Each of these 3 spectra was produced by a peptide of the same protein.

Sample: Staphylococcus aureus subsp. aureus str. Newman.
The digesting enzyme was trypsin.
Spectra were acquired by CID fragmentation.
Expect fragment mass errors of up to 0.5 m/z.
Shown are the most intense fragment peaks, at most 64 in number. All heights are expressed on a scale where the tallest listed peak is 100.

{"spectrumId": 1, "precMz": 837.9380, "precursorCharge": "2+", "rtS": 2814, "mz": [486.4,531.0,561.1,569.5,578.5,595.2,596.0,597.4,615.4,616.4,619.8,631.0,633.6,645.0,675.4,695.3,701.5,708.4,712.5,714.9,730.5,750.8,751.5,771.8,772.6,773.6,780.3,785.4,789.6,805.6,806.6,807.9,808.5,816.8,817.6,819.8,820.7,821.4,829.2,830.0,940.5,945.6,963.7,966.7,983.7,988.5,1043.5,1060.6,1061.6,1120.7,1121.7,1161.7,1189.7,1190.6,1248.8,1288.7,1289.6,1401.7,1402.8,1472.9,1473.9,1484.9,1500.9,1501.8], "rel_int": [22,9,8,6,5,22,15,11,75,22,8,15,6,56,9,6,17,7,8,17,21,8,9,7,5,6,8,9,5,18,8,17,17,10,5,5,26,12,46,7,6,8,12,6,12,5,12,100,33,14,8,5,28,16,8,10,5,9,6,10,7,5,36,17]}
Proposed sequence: VFYQHNRDEVIVR
Assignment confidence: 99%
Also possible: n/a
Ion assignments:
| m/z | ion |
|---|---|
| 1060.6 | b(8)+ |
| 615.4 | y(5)+ |
| 645.0 | b(10)++ |
| 829.2 | parent-H2O++ |
| 1500.9 | b(12)+ |
| 1061.6 | b(8)+ iso1 |
| 1189.7 | b(9)+ |
| 486.4 | y(4)+ |
| 616.4 | y(5)+ iso1 |
| 730.5 | y(6)+ |
| 701.5 | b(11)++ |
| 714.9 | y(11)++ |
| 1501.8 | b(12)+ iso1 |
| 1190.6 | b(9)+ iso1 |
| 1120.7 | y(9)-NH3+ |
| 983.7 | y(8)-NH3+ |
| 1043.5 | b(8)-NH3+ |
| 597.4 | y(5)-H2O+ |
| 1288.7 | b(10)+ |
| 1401.7 | b(11)+ |
| 675.4 | b(5)+ |
| 531.0 | b(8)++ |
| 1121.7 | y(9)-NH3+ iso1 |
| 712.5 | y(6)-H2O+ |
| 945.6 | b(7)+ |
| 1248.8 | y(10)-NH3+ |
| 1402.8 | b(11)+ iso1 |
| 569.5 | y(9)++ |
| 633.6 | y(10)++ |
| 1289.6 | b(10)+ iso1 |
| 789.6 | b(6)+ |
| 1161.7 | a(9)+ |

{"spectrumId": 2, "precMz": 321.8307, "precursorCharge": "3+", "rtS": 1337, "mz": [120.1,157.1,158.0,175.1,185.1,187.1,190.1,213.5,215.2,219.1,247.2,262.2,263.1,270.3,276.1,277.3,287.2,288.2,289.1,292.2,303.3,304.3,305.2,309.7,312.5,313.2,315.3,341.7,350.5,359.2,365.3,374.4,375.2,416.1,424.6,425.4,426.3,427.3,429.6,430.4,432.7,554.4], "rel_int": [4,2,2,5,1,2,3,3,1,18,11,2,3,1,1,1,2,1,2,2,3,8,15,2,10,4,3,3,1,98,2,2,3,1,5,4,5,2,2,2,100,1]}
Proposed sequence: VFYQHNR
Assignment confidence: 99%
Also possible: n/a
Ion assignments:
| m/z | ion |
|---|---|
| 432.7 | y(6)++ |
| 359.2 | y(5)++ |
| 219.1 | a(2)+ |
| 247.2 | b(2)+ |
| 426.3 | y(3)+ |
| 175.1 | y(1)+ |
| 120.1 | imm(F) |

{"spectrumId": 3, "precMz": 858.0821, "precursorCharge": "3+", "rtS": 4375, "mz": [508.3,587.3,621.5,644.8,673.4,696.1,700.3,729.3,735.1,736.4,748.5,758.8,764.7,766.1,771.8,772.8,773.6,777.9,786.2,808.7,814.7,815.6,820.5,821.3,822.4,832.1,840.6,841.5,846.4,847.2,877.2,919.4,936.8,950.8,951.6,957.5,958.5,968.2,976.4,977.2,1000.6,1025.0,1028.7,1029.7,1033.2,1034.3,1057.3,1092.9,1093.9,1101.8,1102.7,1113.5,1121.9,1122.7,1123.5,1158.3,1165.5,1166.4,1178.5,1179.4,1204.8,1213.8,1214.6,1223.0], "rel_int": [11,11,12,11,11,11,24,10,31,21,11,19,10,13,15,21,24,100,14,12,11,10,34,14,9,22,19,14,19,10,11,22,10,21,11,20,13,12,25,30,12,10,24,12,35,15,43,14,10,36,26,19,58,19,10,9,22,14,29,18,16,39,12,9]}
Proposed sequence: LEGAHLDYEKENSEHFNVEIAK
Assignment confidence: 99%
Also possible: n/a
Ion assignments:
| m/z | ion |
|---|---|
| 777.9 | y(20)+++ |
| 1121.9 | b(19)++ |
| 1057.3 | b(18)++ |
| 1213.8 | b(21)++ |
| 1101.8 | y(18)++ |
| 1033.2 | y(17)++ |
| 820.5 | y(7)+ |
| 735.1 | y(18)+++ or b(13)-H2O++ |
| 976.4 | y(16)++ |
| 1165.5 | y(20)++ |
| 736.4 | b(7)+ |
| 950.8 | b(16)++ |
| 957.5 | y(8)+ |
| 821.3 | y(7)+ iso1 |
| 958.5 | y(8)+ iso1 |
| 808.7 | b(14)++ |
| 621.5 | b(6)+ |
| 673.4 | y(6)+ |
| 877.2 | b(15)++ |
| 508.3 | b(5)+ |

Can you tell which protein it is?
DNA-directed RNA polymerase subunit epsilon (rpoY, Q931U1).

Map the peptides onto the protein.
VFYQHNR (6-12), VFYQHNRDEVIVR (6-18), LEGAHLDYEKENSEHFNVEIAK (51-72).

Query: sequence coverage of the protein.
49% (35 of 72 residues).